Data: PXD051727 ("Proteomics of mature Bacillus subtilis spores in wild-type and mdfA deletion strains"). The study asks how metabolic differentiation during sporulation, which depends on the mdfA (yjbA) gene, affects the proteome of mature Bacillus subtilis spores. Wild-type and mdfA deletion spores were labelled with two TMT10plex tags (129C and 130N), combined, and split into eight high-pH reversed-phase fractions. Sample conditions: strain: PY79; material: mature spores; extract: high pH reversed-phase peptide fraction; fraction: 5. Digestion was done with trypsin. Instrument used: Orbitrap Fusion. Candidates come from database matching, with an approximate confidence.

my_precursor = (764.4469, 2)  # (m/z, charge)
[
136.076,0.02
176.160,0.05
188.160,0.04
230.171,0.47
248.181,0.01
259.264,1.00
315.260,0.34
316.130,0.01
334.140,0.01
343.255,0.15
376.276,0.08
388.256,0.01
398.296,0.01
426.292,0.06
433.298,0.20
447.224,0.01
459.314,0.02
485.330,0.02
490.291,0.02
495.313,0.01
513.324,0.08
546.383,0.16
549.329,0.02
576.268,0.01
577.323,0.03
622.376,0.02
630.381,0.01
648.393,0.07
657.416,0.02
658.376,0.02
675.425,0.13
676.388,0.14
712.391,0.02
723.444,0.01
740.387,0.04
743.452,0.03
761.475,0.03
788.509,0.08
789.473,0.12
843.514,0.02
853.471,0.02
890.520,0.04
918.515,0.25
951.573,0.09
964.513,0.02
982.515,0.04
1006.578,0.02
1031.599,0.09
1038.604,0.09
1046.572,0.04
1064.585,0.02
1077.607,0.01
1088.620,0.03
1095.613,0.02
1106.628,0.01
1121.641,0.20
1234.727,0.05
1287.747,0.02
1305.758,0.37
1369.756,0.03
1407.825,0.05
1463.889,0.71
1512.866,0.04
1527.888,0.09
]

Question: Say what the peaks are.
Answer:
230.171 → whole tag
315.260 → a1
918.515 → b6-CH4SO
433.298 → y2
1121.641 → y8-CH4SO
546.383 → y3
343.255 → b1
676.388 → b4-CH4SO
675.425 → y4
789.473 → b5-CH4SO
951.573 → y6
1527.888 → p
1031.599 → b7-CH4SO
1038.604 → y7
513.324 → b3-CH4SO
788.509 → y5
376.276 → y1
426.292 → b2-CH4SO
982.515 → b6
740.387 → b4
1088.620 → b8-CH4SO
577.323 → b3
549.329 → a3
657.416 → y4-H2O
490.291 → b2
853.471 → b5
712.391 → a4
136.076 → Y immonium

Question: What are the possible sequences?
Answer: [TMT6plex]-IM[Oxidation]SYIEIGK[TMT6plex], probability 0.99

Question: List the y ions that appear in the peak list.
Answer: y1, y2, y3, y4, y5, y6 and y7.

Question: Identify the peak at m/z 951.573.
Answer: m/z 951.573 corresponds to y6, i.e. the last 6 residues (YIEIGK), charge 1+.